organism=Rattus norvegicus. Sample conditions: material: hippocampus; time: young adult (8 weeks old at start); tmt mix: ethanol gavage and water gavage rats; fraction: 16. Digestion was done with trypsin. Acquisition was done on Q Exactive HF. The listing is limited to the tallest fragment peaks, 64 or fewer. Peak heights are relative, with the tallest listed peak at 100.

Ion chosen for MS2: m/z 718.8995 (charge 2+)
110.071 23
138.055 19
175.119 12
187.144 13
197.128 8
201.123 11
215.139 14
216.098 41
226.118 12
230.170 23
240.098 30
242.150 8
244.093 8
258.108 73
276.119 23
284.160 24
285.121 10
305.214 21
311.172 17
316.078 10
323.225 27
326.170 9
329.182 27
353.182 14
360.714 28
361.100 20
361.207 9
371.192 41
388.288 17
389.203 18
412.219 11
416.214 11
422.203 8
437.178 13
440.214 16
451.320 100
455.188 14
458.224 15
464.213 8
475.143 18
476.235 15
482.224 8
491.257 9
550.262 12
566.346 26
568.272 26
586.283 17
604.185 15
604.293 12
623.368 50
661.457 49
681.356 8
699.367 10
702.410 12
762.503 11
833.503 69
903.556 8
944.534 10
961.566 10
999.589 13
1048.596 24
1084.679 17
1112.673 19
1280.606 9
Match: SSTLSQLPGDK[TMTpro]
Est. probability: 99%
Modified residues: a TMTpro tag on K11
Intensity explained: 54%
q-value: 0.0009
Protein: C-Jun-amino-terminal kinase-interacting protein 4 (Spag9, A0A0G2K6E8)
Position in protein: 597-607
Taxon: Rattus norvegicus
Interpreted peaks:
- internal-TL-CO, 187.144
- internal-TL-H2O, 197.128
- internal-LS, 201.123
- internal-TL, 215.139
- internal-SQ, 216.098
- internal-QL, 242.150
- b3-H2O, 258.108
- b3, 276.119
- cleaved tag, 305.214
- internal-LSQ-H2O, 311.172
- internal-LSQ, 329.182
- a4, 361.207
- b4-H2O, 371.192
- b4, 389.203
- y1, 451.320
- b5-H2O, 458.224
- b5, 476.235
- y2, 566.346
- b6-H2O, 586.283
- b6, 604.293
- y3, 623.368
- b7-H2O, 699.367
- y4-H2O, 702.410
- y5, 833.503
- y6-NH3, 944.534
- y6, 961.566
- y7, 1048.596